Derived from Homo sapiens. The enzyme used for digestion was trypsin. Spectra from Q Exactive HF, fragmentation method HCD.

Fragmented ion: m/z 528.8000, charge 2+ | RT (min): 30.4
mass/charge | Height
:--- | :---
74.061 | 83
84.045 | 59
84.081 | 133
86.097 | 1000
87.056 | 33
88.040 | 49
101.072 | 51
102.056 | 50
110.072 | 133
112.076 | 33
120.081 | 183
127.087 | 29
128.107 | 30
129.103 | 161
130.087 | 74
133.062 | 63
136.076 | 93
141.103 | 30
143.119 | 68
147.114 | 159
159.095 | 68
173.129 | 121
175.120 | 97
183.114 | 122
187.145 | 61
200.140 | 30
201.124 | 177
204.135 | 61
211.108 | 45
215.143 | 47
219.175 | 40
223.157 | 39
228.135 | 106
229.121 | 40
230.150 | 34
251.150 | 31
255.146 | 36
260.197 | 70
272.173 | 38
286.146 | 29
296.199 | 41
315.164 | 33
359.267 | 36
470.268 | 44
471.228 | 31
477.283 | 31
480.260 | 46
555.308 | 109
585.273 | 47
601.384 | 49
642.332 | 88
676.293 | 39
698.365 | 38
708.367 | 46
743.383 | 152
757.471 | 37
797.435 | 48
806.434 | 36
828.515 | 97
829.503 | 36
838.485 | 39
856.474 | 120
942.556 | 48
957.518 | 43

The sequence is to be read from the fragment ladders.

Precursor m/z 528.8000, charge 2+, neutral mass 1055.585 Da.

Reading from the C-terminal end, the y series starts at water plus a proton (19.018):
y1 175.120: +156.102 = R
y2 272.173: +97.053 = P
y4 555.308: +283.135 = a mass that would fit P + W
y5 642.332: +87.024 = S
y6 743.383: +101.051 = T
y7 856.474: +113.091 = L/I
y8 957.518: +101.044 = T
From the last y ion to the intact peptide (MH+): 99.07 = V

From these steps alone: VTLTS<gap 283.135>PR. L stands for leucine or isoleucine, which have the same mass.

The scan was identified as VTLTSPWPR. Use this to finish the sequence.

PW accounts for the 283.135 gap (calc. 283.132).
The whole peptide comes to 1055.576 Da, against 1055.585 measured.

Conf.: very high, 99%
Peaks accounted for: imm L/I = 86.10 | b2 = 201.12 | y6 = 743.38 | b2-H2O = 183.11 | a2 = 173.13 | y7 = 856.47 | y4 = 555.31 | y1 = 175.12 | y5 = 642.33 | imm T = 74.06 | y8 = 957.52 | b3-H2O = 296.20 | y2 = 272.17 | y2-NH3 = 255.15